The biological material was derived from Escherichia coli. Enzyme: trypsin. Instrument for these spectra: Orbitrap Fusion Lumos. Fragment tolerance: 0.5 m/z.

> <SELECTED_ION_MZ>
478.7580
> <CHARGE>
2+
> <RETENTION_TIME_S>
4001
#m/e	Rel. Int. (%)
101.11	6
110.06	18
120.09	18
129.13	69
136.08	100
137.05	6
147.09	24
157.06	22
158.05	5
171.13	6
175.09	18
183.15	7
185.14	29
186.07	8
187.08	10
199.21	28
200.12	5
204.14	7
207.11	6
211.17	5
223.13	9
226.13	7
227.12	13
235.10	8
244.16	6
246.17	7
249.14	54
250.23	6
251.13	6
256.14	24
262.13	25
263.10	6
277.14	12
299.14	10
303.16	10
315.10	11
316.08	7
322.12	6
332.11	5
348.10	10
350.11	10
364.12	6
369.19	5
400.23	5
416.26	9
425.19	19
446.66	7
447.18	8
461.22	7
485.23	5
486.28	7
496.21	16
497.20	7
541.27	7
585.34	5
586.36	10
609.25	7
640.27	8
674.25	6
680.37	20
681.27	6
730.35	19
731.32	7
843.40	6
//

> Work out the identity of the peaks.
129.13 y1-H2O, 147.09 y1, 244.16 y2-H2O, 249.14 a2, 262.13 y2, 277.14 b2, 348.10 b3, 425.19 y3, 461.22 b4, 496.21 y4, 497.20 y4 M+1, 609.25 y5, 680.37 y6, 681.27 y6 M+1

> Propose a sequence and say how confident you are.
YIALAYDK
ID confidence: 99%
Close rivals: nothing close